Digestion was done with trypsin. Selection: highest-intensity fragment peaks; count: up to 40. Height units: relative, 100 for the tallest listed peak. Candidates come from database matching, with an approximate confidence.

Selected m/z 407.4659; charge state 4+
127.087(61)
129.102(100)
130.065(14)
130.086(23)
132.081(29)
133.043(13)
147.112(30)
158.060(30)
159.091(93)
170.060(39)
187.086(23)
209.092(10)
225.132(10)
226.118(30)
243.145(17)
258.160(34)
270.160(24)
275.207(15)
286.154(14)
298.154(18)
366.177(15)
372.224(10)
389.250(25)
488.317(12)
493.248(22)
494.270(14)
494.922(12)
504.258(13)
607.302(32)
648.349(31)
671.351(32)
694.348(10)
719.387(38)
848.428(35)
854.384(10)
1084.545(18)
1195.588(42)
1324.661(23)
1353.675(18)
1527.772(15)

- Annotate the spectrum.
    129.102 y1-H2O
  130.086 y1-NH3
  133.043 imm(C(cam))
  147.112 y1
  159.091 imm(W)
  243.145 int NK
  258.160 a2
  275.207 y2
  286.154 b2
  366.177 int EVH
  372.224 y3-NH3
  389.250 y3
  488.317 y4
  493.248 y8++
  494.270 int KEVH
  607.302 y10++
  648.349 y5
  671.351 y11++
  719.387 y6
  848.428 y7
  1084.545 y9
  1195.588 y10-H2O
  1324.661 y11-NH3
  1527.772 y12

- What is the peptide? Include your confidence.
  VWKEVHEAC[Carbamidomethyl]VNKK, probability 0.99

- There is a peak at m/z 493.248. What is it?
  m/z 493.248 corresponds to y8++, i.e. the last 8 residues (HEACVNKK), charge 2+.

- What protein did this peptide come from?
  Clathrin heavy chain (SMACR_05963, A0A8S8ZQY1), residues 1260 to 1272.

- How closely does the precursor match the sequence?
  The calculated m/z is 407.4660, so the error is -0.2 ppm.

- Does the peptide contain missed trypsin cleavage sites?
  Uncut after K3 and K12; total 2.